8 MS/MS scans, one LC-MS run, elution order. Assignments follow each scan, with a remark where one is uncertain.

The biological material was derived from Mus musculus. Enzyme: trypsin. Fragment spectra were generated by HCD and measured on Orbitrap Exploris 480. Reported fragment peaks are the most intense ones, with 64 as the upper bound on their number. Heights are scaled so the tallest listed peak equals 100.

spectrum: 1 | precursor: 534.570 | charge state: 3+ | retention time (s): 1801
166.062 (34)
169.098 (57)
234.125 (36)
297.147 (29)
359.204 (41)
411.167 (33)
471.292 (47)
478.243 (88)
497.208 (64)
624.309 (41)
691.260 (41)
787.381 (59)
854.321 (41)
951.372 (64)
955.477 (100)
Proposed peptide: NGDSSDAPAYGAHPSR - 90%
Interpreted peaks:
169.098: internal AP
359.204: y3+
478.243: y9++
787.381: y7+
955.477: y9+

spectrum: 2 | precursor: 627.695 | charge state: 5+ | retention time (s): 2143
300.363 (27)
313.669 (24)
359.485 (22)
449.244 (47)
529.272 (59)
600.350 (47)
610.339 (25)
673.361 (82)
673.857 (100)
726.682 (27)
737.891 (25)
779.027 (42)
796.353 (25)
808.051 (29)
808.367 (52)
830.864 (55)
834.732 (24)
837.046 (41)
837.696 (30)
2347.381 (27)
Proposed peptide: GLRDSPSSSEDREEDEPSSRPVTSQTASK - 60%
Interpreted peaks:
313.669: b6++
449.244: y13+++
529.272: b5+
673.361: y13++
673.857: y13++ M+1
737.891: y14++
779.027: y21+++
808.051: y22+++
830.864: b15++
837.046: y23+++

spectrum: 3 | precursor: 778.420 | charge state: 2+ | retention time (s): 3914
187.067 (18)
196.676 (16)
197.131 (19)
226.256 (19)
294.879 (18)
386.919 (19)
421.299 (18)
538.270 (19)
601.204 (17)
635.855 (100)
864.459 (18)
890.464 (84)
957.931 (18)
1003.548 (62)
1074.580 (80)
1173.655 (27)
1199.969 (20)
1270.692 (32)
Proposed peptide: VGEPVALSEEERLK - 90%
Interpreted peaks:
197.131: internal PV
635.855: y11++
864.459: b9-H2O+
890.464: y7+
1003.548: y8+
1074.580: y9+
1173.655: y10+
1270.692: y11+

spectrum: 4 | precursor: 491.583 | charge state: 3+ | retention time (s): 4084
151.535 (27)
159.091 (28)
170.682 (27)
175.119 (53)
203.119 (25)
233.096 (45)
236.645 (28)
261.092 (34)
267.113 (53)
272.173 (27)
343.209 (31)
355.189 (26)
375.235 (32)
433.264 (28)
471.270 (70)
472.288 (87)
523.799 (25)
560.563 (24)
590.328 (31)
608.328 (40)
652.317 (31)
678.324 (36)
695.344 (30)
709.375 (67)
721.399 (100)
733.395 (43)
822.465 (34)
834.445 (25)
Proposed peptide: M[Oxidation]FNELLTHQAPR - 99%
Interpreted peaks:
175.119: y1+
267.113: a2+
272.173: y2+
343.209: y3+
355.189: y6++
471.270: y4+
523.799: y9-H2O++
608.328: y5+
709.375: y6+
822.465: y7+

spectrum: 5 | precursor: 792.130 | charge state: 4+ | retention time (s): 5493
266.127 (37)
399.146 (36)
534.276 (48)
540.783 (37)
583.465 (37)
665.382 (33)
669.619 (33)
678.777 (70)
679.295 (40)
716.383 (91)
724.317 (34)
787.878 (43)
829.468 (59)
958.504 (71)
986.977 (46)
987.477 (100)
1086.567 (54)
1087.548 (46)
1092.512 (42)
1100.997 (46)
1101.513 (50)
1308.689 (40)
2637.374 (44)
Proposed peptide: HQELDTLKDLYNQDDNHQELGSFHIR - 90%
Interpreted peaks:
266.127: b2+
716.383: y6+
724.317: b6+
787.878: precursor-NH3++++
829.468: y7+
958.504: y8+
1086.567: y9+
1092.512: y18-NH3++
1100.997: y18++

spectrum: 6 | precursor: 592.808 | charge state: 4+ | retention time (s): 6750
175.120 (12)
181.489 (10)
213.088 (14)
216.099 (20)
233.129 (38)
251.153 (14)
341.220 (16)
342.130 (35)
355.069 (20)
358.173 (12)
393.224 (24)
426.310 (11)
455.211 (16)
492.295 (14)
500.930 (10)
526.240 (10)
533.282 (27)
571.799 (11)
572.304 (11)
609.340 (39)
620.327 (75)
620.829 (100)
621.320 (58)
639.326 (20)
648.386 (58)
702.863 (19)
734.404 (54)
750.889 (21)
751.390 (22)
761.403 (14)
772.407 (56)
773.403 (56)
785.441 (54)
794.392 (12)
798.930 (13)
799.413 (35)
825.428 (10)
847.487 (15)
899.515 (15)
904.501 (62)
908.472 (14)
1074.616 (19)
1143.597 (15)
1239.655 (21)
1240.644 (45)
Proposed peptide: KSVFFYPPYPDEIHGVFAVR - 90%
Interpreted peaks:
175.120: y1+
342.130: internal PDE
393.224: y7++
455.211: internal PDEI
492.295: y4+
571.799: y10++
572.304: y10++ M+1
609.340: b5+
620.327: y11++
620.829: y11++ M+1
648.386: y6+
772.407: b6+
773.403: b6+ M+1
785.441: y7+
1239.655: y11+

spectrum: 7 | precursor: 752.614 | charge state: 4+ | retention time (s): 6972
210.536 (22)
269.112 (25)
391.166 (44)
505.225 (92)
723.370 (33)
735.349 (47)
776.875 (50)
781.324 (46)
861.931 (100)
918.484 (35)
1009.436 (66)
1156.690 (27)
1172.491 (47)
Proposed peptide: HYHDLDIDYIGIWNERPFDANYIK - 90%
Interpreted peaks:
391.166: b6++
505.225: b8++
723.370: y6+
776.875: y12++
781.324: b6+
861.931: y14++
918.484: y15++
1009.436: b8+
1172.491: b9+

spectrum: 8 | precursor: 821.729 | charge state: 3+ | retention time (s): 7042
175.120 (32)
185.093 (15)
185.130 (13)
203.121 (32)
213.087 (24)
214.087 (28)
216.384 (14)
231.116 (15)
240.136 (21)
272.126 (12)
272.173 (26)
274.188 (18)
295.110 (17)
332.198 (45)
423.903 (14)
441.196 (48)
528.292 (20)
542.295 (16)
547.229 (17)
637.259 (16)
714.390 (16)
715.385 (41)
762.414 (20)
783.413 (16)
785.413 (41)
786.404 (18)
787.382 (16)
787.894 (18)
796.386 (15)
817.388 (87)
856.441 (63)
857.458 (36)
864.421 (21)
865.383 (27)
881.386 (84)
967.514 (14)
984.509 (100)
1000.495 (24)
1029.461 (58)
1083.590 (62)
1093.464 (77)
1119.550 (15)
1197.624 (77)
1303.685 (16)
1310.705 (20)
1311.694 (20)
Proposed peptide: MVDQKLPGMIGSLPDPFGEEM[Oxidation]R - 90%
Interpreted peaks:
175.120: y1+
203.121: a2+
231.116: b2+
441.196: y7++
547.229: y9++
637.259: y5+
715.385: b6+
817.388: y7-CH4SO+
881.386: y7+
1000.495: b9+
1029.461: y9-CH4SO+
1093.464: y9+
Probable co-eluting peptide: LAFLNVQAAEEALPR/2 at m/z 821.45, with b2+ 185.130, y2+ 272.173, b3+ 332.198, y7+ 785.413, y9+ 984.509, y11+ 1197.624, y12+ 1310.705